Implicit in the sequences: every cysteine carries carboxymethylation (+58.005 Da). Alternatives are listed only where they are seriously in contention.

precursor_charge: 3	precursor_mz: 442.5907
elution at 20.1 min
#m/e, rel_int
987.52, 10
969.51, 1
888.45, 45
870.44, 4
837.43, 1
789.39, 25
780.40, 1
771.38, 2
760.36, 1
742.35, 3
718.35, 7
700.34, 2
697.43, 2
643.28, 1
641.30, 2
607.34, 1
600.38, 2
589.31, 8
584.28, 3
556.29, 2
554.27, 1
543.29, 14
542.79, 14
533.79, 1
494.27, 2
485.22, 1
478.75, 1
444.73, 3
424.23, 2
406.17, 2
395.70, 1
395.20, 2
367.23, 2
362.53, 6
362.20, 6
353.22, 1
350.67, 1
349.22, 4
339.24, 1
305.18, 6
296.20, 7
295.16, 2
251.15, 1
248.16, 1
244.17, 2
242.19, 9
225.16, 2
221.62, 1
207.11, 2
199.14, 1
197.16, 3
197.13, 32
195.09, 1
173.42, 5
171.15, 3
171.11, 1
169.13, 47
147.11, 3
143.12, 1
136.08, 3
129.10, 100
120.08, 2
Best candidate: LKPVVAEFHGTK
Confidence: 99%
Alternative assignments: -
Modifications: none | Formula: C62H100N16O16 | Calculated mass: 1324.7503 Da | Share of listed intensity explained: 69% | Cleavages seen: 10 of 11 | Protein's organism: Bos taurus | Precursor neutral mass: 1324.750 Da | Cleavage: one end was not made by the enzyme | Residues whose order the peaks leave open: L1-K2
What each peak is: immonium F at 120.08; y1-H2O at 129.10; y1 at 147.11; y4^2 at 221.62; b2-NH3 at 225.16; b2 at 242.19; y2 at 248.16; y5^2 at 295.16; b6-NH3^2 at 296.20; y3 at 305.18; b3 at 339.24; y6-H2O^2 at 350.67; y10^3 at 362.20; y10^3 isotope at 362.53; internal PVVA at 367.23; y7^2 at 395.20; y4-H2O at 424.23; y8^2 at 444.73; internal AEFH at 485.22; y9^2 at 494.27; y10-H2O^2 at 533.79; y10^2 at 542.79; y10^2 isotope at 543.29; y5 at 589.31; y6-H2O at 700.34; y6 at 718.35; y7-H2O at 771.38; y7 at 789.39; y8-H2O at 870.44; y8 at 888.45; y9-H2O at 969.51; y9 at 987.52

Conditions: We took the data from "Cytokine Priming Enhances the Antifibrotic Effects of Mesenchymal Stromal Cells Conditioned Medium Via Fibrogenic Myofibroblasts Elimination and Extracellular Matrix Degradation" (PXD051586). Taxonomy: Homo sapiens. Experimental condition: strain: adipose-derived mesenchymal stromal cells; material: conditioned medium; treatment: none (resting); extract: proteins retained on 3 kDa filter. The enzyme used for digestion was trypsin. Instrument of acquisition: Orbitrap Fusion.